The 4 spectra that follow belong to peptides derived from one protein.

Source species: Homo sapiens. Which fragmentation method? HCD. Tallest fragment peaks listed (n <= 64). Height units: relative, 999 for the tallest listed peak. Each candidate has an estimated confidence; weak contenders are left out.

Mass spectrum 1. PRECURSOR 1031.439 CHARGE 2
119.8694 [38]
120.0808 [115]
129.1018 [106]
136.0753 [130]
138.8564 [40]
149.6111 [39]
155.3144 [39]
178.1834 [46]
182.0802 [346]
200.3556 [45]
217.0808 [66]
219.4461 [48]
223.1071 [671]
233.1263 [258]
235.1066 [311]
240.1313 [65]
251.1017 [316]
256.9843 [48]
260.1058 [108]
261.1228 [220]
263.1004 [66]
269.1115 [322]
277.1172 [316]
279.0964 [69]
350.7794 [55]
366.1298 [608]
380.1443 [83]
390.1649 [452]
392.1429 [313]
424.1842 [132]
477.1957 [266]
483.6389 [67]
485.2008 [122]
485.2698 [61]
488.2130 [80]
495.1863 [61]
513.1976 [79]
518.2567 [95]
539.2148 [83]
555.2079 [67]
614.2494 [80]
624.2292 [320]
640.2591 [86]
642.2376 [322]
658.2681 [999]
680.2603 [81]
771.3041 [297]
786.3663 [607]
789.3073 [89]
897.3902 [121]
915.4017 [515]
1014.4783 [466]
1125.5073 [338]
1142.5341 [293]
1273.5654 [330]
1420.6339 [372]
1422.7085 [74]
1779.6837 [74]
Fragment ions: 182.0802 = y1, 269.1115 = y2, 658.2681 = y5, 786.3663 = y6, 915.4017 = y7, 1014.4783 = y8, 1142.5341 = y9, 1273.5654 = y10, 1420.6339 = y11, 251.1017 = b2, 366.1298 = b3, 513.1976 = b4, 642.2376 = b5, 789.3073 = b6, 897.3902 = b14++, 380.1443 = y3-H2O, 640.2591 = y5-H2O, 1125.5073 = y9-NH3, 495.1863 = b4-H2O, 624.2292 = b5-H2O, 771.3041 = b6-H2O, 223.1071 = a2, 485.2008 = a4, 217.0808 = internal-ES, 233.1263 = internal-PY-CO, 235.1066 = internal-DF-CO, 260.1058 = internal-MQ, 261.1228 = internal-PY, 263.1004 = internal-DF, 277.1172 = internal-FE, 279.0964 = internal-YD, 390.1649 = internal-PYE, 392.1429 = internal-DFE, 424.1842 = internal-FEF, 477.1957 = internal-PYES, 485.2698 = internal-QVEK, 488.2130 = internal-MQVE, 518.2567 = internal-EKPY, 539.2148 = internal-DFEF, 555.2079 = internal-YDFE, 120.0808 = imm(F), 136.0753 = imm(Y)
Potential peptides:
1. SYDFEFMQVEKPYESY - 99%

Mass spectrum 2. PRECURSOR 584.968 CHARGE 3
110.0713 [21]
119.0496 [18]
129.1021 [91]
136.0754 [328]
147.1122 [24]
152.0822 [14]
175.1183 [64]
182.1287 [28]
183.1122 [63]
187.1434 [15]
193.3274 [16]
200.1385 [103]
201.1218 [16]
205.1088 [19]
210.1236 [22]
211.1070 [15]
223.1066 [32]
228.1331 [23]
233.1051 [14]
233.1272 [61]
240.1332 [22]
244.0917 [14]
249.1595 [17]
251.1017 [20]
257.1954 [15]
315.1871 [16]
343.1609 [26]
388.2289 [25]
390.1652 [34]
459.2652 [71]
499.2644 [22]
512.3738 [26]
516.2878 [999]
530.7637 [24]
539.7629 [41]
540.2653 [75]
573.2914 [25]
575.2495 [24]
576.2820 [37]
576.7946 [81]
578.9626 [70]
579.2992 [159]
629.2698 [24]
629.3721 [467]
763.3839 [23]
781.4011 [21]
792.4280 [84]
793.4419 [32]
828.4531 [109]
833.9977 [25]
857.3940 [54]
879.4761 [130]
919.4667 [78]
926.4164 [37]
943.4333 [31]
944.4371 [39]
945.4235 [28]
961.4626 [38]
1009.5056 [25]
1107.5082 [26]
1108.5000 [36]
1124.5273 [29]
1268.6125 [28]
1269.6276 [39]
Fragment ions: 175.1183 = y1, 388.2289 = y3, 459.2652 = y4, 516.2878 = y5, 629.3721 = y6, 315.1871 = y6++, 792.4280 = y7, 879.4761 = y8, 1268.6125 = y11, 763.3839 = y13++, 228.1331 = b2, 961.4626 = b8, 1124.5273 = b9, 499.2644 = y5-NH3, 210.1236 = b2-H2O, 211.1070 = b2-NH3, 857.3940 = b7-NH3, 944.4371 = b8-NH3, 1107.5082 = b9-NH3, 200.1385 = a2, 578.9626 = p-H2O+++, 579.2992 = p-NH3+++, 223.1066 = internal-SY-CO, 251.1017 = internal-SY, 390.1652 = internal-PYE, 136.0754 = imm(Y)
Potential peptides:
1. QVEKPYESYIGANVR - 99%

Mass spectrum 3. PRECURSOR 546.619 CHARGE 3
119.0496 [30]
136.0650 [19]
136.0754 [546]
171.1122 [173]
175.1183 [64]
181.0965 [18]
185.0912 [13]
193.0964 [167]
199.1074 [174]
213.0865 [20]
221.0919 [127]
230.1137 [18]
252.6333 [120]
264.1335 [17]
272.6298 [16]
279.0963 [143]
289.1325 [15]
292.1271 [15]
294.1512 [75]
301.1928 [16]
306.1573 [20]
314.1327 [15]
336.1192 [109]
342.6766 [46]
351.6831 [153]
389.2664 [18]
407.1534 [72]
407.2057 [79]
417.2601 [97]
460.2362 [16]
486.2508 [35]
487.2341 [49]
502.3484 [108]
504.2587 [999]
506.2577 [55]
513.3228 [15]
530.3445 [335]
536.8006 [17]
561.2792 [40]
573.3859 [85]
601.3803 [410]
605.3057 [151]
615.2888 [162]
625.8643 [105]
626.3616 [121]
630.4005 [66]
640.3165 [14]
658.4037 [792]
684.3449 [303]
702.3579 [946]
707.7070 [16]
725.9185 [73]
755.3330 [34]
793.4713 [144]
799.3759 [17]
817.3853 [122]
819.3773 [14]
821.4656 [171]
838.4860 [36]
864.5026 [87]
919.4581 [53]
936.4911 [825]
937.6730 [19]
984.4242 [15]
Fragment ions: 175.1183 = y1, 306.1573 = y2, 407.2057 = y3, 504.2587 = y4, 252.6333 = y4++, 605.3057 = y5, 702.3579 = y6, 351.6831 = y6++, 817.3853 = y7, 417.2601 = b3, 530.3445 = b4, 601.3803 = b5, 301.1928 = b5++, 658.4037 = b6, 821.4656 = b7, 936.4911 = b8, 289.1325 = y2-NH3, 486.2508 = y4-H2O, 487.2341 = y4-NH3, 294.1512 = y5-H2O++, 684.3449 = y6-H2O, 342.6766 = y6-H2O++, 799.3759 = y7-H2O, 919.4581 = b8-NH3, 460.2362 = b8-NH3++, 389.2664 = a3, 502.3484 = a4, 573.3859 = a5, 793.4713 = a7, 171.1122 = internal-PT-CO, 181.0965 = internal-PT-H2O, 185.0912 = internal-DP-CO, 193.0964 = internal-GY-CO, 199.1074 = internal-PT, 213.0865 = internal-DP, 221.0919 = internal-GY, 279.0963 = internal-YD, 292.1271 = internal-AGY, 314.1327 = internal-DPT, 336.1192 = internal-GYD, 407.1534 = internal-AGYD, 136.0754 = imm(Y)
Potential peptides:
1. RLFLAGYDPTPTMR - 99%

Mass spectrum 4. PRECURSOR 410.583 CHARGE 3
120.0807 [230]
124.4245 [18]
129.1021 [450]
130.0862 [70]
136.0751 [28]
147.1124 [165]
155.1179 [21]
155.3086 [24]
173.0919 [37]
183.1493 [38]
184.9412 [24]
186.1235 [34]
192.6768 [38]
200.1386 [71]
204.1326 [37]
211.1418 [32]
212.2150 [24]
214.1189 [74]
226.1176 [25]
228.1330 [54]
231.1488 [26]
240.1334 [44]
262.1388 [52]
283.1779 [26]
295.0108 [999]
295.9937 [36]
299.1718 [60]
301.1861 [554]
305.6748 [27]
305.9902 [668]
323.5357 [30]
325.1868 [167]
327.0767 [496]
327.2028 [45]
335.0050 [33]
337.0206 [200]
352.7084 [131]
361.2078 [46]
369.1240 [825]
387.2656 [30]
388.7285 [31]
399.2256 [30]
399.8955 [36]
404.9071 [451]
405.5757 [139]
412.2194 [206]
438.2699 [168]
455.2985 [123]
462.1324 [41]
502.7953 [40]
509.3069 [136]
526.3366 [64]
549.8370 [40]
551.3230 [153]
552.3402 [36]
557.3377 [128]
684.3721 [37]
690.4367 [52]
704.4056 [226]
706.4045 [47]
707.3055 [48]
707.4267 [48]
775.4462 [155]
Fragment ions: 147.1124 = y1, 204.1326 = y2, 301.1861 = y3, 557.3377 = y5, 704.4056 = y6, 352.7084 = y6++, 775.4462 = y7, 551.3230 = y10++, 455.2985 = b4, 526.3366 = b5, 129.1021 = y1-H2O, 130.0862 = y1-NH3, 186.1235 = y2-H2O, 283.1779 = y3-H2O, 412.2194 = y4-NH3, 211.1418 = b2-NH3, 325.1868 = b3-NH3, 438.2699 = b4-NH3, 509.3069 = b5-NH3, 404.9071 = p-NH3+++, 299.1718 = internal-NLA, 327.2028 = internal-VNL, 120.0807 = imm(F)
Potential peptides:
1. KVNLAFKQPGK - 99%

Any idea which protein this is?
Vacuolar protein sorting-associated protein 26A (VPS26A, O75436).

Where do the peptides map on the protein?
KVNLAFKQPGK (51-61), SYDFEFMQVEKPYESY (106-121), QVEKPYESYIGANVR (113-127), RLFLAGYDPTPTMR (249-262).

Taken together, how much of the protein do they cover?
14% coverage, from 47 of 327 residues.